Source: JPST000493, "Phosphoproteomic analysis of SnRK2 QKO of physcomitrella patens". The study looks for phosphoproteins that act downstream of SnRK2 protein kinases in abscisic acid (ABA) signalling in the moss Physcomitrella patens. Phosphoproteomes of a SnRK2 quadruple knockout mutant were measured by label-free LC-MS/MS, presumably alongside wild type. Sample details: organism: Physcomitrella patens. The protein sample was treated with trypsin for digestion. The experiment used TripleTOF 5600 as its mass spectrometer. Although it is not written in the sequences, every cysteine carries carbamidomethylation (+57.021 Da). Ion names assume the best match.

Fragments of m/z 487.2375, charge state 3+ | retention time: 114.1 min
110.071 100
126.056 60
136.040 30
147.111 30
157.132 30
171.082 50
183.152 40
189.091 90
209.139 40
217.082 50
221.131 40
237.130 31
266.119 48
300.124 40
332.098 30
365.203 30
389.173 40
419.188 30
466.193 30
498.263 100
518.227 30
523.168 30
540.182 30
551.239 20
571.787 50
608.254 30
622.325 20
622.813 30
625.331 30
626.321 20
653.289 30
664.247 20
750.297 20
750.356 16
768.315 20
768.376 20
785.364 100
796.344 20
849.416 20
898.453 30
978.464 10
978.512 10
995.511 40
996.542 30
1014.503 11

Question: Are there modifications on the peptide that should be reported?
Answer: No, there is none to report.

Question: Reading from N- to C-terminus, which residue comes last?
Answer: Lysine, K.

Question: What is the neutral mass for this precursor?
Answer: Computed: 1458.691 Da. Method: (m/z − 1.00728) × 3.

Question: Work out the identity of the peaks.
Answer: y1 +K at 147.111 | y6 at 625.331 | y7 +C at 785.364 | y8 +L at 898.453 | y9 +P at 995.511 | y9++ at 498.263 | y10++ +F at 571.787 | y11++ +T at 622.325 | b2 +SE at 217.082 | y9-NH3 at 978.464 | b3-H2O at 300.124 | immonium H at 110.071

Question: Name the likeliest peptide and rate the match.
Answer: {"SETFPLCNGAHVK": "99%"}

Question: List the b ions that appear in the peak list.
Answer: b2.

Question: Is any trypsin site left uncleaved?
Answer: None were missed.

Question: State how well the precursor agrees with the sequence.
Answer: Computed m/z 487.2381, giving -1.3 ppm error.